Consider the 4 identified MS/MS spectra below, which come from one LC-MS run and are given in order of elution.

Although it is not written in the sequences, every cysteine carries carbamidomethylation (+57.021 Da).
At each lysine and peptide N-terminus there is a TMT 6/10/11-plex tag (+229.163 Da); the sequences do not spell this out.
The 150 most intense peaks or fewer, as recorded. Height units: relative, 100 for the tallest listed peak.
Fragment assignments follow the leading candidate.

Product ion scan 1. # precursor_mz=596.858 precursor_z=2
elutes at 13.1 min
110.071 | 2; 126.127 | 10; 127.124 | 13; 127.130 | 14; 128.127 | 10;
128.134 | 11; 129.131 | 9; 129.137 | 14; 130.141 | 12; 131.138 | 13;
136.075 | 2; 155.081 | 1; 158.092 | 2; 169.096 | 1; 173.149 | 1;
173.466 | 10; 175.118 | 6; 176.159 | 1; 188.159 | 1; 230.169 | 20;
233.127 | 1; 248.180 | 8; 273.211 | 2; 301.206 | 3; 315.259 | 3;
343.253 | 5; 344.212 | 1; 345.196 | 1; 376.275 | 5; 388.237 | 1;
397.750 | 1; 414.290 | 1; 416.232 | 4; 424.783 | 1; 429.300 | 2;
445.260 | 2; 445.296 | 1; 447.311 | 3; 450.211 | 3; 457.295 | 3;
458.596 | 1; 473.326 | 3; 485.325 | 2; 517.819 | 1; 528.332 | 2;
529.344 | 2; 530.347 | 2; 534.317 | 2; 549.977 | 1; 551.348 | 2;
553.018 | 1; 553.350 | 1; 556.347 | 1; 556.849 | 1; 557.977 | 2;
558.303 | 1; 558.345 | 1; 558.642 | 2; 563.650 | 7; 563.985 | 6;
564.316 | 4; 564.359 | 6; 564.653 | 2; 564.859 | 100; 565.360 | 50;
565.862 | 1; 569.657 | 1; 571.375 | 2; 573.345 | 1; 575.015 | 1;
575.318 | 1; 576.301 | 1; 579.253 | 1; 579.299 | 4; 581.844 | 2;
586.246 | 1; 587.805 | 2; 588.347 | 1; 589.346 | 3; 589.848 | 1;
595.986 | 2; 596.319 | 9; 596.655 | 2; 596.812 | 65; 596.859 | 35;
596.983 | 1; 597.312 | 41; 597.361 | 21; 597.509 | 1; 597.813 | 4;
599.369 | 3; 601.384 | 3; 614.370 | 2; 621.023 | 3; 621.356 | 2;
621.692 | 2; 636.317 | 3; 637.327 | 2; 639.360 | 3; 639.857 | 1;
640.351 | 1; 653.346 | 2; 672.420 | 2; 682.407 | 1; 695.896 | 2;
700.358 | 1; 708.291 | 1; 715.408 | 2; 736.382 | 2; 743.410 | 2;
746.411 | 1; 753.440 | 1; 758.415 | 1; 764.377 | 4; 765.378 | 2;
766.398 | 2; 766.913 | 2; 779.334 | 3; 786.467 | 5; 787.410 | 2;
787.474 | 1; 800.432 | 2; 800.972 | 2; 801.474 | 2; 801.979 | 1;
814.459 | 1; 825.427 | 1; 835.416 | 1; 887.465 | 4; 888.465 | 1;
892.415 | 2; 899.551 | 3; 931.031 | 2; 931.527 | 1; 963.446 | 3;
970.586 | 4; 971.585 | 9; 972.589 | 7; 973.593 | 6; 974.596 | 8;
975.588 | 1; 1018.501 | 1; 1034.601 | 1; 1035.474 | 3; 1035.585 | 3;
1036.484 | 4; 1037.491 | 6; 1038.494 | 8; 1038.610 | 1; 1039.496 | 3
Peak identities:
126.127,reporter
127.124,reporter
127.130,reporter
128.127,reporter
128.134,reporter
129.131,reporter
129.137,reporter
130.141,reporter
131.138,reporter
230.169,whole tag
315.259,a1
343.253,b1
376.275,y1
429.300,a2
447.311,y2
457.295,b2
528.332,b3
530.347,y3-CH4SO
564.859,prec-CH4SO++
565.360,prec-CH4SO++ isotope
565.862,prec-CH4SO++ 2nd isotope
571.375,a4
588.347,prec-NH3++
596.859,prec++
597.361,prec++ isotope
599.369,b4
601.384,y4-CH4SO
672.420,y5-CH4SO
682.407,b5-CH4SO
746.411,b5
753.440,b6-CH4SO
786.467,y6-CH4SO
787.474,y6-CH4SO isotope
Sequence: LNAAM(ox)AK
Assignment confidence: high, 90%
Share of listed intensity explained: 49%
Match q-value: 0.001
Taxon: Chaetomium thermophilum

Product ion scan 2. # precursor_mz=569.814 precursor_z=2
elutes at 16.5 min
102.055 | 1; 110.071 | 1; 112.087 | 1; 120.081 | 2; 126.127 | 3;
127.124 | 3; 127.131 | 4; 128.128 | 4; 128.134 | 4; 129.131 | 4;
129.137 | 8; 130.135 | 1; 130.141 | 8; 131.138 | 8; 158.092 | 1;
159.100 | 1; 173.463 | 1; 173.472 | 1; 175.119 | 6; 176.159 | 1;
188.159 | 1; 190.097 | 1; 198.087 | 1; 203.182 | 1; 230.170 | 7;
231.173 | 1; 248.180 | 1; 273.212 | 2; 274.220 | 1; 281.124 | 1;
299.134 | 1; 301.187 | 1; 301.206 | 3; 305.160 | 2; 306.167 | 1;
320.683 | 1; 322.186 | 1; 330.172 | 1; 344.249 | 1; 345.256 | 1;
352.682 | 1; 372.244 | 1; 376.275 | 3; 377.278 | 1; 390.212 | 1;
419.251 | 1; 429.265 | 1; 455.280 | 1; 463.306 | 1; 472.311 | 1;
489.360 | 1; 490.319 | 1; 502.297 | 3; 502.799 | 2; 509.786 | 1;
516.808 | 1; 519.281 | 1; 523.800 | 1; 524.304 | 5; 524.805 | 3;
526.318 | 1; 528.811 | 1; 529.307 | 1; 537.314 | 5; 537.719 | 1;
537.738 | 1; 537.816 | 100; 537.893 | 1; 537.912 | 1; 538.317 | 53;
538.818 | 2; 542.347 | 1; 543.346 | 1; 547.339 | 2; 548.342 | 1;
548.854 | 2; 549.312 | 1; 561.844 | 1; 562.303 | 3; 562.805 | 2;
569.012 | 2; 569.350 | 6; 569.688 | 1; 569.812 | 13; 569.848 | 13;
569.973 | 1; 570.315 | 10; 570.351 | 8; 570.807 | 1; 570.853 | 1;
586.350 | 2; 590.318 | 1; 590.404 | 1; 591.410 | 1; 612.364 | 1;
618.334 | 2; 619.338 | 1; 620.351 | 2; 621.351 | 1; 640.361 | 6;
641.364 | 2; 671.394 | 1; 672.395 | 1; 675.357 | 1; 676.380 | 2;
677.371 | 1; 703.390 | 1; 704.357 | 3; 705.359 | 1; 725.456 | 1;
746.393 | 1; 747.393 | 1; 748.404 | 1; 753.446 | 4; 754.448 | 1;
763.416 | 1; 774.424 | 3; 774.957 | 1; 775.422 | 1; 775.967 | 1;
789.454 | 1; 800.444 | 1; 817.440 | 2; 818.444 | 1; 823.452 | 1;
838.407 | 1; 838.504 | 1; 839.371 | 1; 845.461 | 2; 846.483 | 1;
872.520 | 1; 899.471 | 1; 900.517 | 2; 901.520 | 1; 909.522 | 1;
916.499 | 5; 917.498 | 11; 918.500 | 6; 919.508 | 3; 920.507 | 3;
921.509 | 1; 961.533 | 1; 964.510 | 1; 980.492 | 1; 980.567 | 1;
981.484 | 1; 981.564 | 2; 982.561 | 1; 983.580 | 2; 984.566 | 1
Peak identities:
112.087,immonium R-NH3
120.081,immonium F
126.127,reporter
127.124,reporter
127.131,reporter
128.128,reporter
128.134,reporter
129.131,reporter
129.137,reporter
130.135,reporter
130.141,reporter
131.138,reporter
158.092,y1-NH3
175.119,y1
230.170,whole tag
231.173,whole tag isotope
273.212,a1
301.206,b1
305.160,y2-NH3
322.186,y2
344.249,a2
372.244,b2
455.280,b3-CH4SO
519.281,b3
526.318,b4-CH4SO
537.816,prec-CH4SO++
538.317,prec-CH4SO++ isotope
538.818,prec-CH4SO++ 2nd isotope
549.312,y4
569.812,prec++
570.315,prec++ isotope
590.318,b4
620.351,y5
621.351,y5 isotope
640.361,b5-CH4SO
641.364,b5-CH4SO isotope
703.390,y6-CH4SO
704.357,b5
705.359,b5 isotope
753.446,b6-CH4SO
754.448,b6-CH4SO isotope
774.424,y7-CH4SO
775.422,y7-CH4SO isotope
817.440,b6
818.444,b6 isotope
900.517,b7-CH4SO
901.520,b7-CH4SO isotope
964.510,b7
Sequence: AAM(ox)ANIFR
Assignment confidence: high, 90%
Share of listed intensity explained: 66%
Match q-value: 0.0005
Taxon: Chaetomium thermophilum

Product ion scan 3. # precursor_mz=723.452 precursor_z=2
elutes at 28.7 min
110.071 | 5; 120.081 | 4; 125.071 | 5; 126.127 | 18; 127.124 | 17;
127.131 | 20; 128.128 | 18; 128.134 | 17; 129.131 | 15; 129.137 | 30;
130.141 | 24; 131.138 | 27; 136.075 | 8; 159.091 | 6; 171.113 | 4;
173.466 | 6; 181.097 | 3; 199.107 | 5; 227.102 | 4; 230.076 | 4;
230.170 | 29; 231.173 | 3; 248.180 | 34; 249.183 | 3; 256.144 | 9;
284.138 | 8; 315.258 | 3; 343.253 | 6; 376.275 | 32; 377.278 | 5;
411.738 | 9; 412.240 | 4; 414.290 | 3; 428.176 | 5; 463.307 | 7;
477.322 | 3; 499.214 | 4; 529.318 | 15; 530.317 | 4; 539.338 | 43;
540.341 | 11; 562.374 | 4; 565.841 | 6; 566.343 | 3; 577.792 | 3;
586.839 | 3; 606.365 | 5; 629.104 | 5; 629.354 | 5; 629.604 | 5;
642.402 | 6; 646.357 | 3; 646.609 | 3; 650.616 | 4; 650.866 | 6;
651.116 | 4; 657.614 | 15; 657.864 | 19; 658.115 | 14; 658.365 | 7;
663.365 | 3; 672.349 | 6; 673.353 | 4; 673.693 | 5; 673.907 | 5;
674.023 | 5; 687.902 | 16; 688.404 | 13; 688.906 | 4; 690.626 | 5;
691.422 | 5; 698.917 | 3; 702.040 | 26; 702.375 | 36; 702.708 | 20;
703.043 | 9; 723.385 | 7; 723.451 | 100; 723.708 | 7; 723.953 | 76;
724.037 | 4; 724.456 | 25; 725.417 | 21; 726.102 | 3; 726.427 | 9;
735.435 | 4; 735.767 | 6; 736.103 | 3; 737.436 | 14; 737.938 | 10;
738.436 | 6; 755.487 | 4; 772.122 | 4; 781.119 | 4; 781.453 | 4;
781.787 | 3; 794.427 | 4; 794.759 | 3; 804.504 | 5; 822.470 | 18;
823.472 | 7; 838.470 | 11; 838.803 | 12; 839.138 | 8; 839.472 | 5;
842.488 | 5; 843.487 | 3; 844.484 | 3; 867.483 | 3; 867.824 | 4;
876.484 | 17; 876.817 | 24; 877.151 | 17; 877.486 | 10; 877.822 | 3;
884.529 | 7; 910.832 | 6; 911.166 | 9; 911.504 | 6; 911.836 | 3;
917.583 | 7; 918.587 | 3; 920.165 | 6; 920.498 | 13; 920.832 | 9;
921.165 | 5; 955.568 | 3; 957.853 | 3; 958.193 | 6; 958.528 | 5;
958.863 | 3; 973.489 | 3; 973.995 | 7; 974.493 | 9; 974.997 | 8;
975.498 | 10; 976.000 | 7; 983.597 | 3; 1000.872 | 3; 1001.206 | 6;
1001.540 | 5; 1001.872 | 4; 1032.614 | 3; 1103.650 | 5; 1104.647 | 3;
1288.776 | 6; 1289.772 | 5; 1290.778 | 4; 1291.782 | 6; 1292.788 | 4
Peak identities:
126.127,reporter
127.124,reporter
127.131,reporter
128.128,reporter
128.134,reporter
129.131,reporter
129.137,reporter
130.141,reporter
131.138,reporter
230.170,whole tag
231.173,whole tag isotope
315.258,a1
343.253,b1
376.275,y1
377.278,y1 isotope
414.290,b2
463.307,y2
529.318,b3
530.317,b3 isotope
562.374,y3
642.402,b4
691.422,y4
723.451,prec++
723.953,prec++ isotope
724.456,prec++ 2nd isotope
755.487,b5
804.504,y5
884.529,b6
917.583,y6
918.587,y6 isotope
983.597,b7
1032.614,y7
1103.650,y8
1104.647,y8 isotope
Sequence: LADIIEVSK
Assignment confidence: high, 90%
Share of listed intensity explained: 38%
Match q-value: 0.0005
Taxon: Chaetomium thermophilum

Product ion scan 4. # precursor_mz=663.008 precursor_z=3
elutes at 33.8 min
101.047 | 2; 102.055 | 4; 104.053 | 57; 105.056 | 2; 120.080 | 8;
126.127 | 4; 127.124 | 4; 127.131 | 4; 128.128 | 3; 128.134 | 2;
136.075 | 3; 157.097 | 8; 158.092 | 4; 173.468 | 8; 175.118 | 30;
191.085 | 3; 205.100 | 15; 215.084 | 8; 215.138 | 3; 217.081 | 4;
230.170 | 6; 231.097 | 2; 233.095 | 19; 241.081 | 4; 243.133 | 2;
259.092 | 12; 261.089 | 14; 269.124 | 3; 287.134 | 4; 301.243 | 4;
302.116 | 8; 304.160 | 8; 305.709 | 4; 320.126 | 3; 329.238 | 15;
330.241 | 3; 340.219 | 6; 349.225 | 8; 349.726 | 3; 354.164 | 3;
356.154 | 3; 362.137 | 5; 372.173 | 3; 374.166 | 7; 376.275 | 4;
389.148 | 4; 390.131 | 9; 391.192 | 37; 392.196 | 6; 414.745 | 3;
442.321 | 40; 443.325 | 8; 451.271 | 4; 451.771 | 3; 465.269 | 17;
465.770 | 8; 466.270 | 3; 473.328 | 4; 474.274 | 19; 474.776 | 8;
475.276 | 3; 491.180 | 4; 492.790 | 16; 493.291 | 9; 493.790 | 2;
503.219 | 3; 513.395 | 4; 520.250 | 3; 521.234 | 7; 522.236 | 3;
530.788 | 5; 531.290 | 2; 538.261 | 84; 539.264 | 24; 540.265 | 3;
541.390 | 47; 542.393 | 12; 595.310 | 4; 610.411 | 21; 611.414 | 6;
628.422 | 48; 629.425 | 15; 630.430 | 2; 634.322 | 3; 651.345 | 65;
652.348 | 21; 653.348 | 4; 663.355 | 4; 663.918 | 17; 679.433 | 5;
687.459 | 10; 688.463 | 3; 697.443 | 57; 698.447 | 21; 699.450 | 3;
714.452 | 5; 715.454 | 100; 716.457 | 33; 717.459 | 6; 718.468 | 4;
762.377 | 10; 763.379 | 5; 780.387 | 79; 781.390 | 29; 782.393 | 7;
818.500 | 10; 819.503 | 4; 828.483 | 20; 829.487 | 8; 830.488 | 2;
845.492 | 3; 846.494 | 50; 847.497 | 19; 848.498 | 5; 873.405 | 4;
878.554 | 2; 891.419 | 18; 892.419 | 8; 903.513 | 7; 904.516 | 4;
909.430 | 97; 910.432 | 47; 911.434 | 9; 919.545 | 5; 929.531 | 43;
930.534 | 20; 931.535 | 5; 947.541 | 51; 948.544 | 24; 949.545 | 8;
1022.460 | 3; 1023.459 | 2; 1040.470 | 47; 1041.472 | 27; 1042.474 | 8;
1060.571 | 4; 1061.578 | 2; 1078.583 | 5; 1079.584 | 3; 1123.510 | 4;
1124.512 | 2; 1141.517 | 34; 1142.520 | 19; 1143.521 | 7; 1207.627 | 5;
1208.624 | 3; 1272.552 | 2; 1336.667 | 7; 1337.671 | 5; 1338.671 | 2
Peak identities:
102.055,immonium E
104.053,immonium M
105.056,immonium M isotope
120.080,immonium F
126.127,reporter
127.124,reporter
127.131,reporter
128.128,reporter
128.134,reporter
158.092,y1-NH3
175.118,y1
205.100,int MT-CO
215.084,int MT-H2O
215.138,int EI-CO
217.081,int SE
230.170,whole tag
231.097,int EE-CO
233.095,int MT
241.081,int EE-H2O
243.133,int EI
259.092,int EE
261.089,int ME
287.134,y2-NH3
301.243,a1
302.116,int SMT-H2O
304.160,y2
320.126,int SMT
329.238,b1
330.241,b1 isotope
354.164,int EEI-H2O
362.137,int TME
372.173,int EEI
374.166,y3-NH3
390.131,int MEE
391.192,y3
392.196,y3 isotope
442.321,b2
443.325,b2 isotope
491.180,int TMEE
503.219,int MEEI
513.395,a3
520.250,y4-H2O
521.234,y4-NH3
522.236,y4-NH3 isotope
538.261,y4
539.264,y4 isotope
540.265,y4 2nd isotope
541.390,b3
542.393,b3 isotope
610.411,b4-H2O
611.414,b4-H2O isotope
628.422,b4
629.425,b4 isotope
630.430,b4 2nd isotope
634.322,y5-NH3
651.345,y5
652.348,y5 isotope
653.348,y5 2nd isotope
687.459,a5
688.463,a5 isotope
697.443,b5-H2O
698.447,b5-H2O isotope
699.450,b5-H2O 2nd isotope
715.454,b5
716.457,b5 isotope
717.459,b5 2nd isotope
718.468,b5 3rd isotope
762.377,y6-H2O
763.379,y6-H2O isotope
780.387,y6
781.390,y6 isotope
782.393,y6 2nd isotope
818.500,a6
819.503,a6 isotope
828.483,b6-H2O
829.487,b6-H2O isotope
830.488,b6-H2O 2nd isotope
846.494,b6
847.497,b6 isotope
848.498,b6 2nd isotope
891.419,y7-H2O
892.419,y7-H2O isotope
909.430,y7
910.432,y7 isotope
911.434,y7 2nd isotope
919.545,a7
929.531,b7-H2O
930.534,b7-H2O isotope
931.535,b7-H2O 2nd isotope
947.541,b7
948.544,b7 isotope
949.545,b7 2nd isotope
1022.460,y8-H2O
1023.459,y8-H2O isotope
1040.470,y8
1041.472,y8 isotope
1042.474,y8 2nd isotope
1060.571,b8-H2O
1061.578,b8-H2O isotope
1078.583,b8
1079.584,b8 isotope
1123.510,y9-H2O
1124.512,y9-H2O isotope
1141.517,y9
1142.520,y9 isotope
1143.521,y9 2nd isotope
1207.627,b9
1208.624,b9 isotope
1272.552,y10
1336.667,b10
1337.671,b10 isotope
1338.671,b10 2nd isotope
Sequence: VLVSSMTMEEIFSER
Assignment confidence: very high, 99%
Share of listed intensity explained: 89%
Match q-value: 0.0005
Taxon: Chaetomium thermophilum

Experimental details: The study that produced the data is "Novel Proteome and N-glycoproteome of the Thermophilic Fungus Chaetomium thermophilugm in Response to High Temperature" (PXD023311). Species of origin: Thermochaetoides thermophila. Conditions of this sample: strain: CGMCC 3.17990; material: mycelium; medium: CCM medium; time: 3 days growth; temperature: 30, 50 and 55 °C mixed in one TMT set; fraction: 5. Cleavage enzyme: trypsin. Mass spectrometer Q Exactive Plus, fragmentation HCD.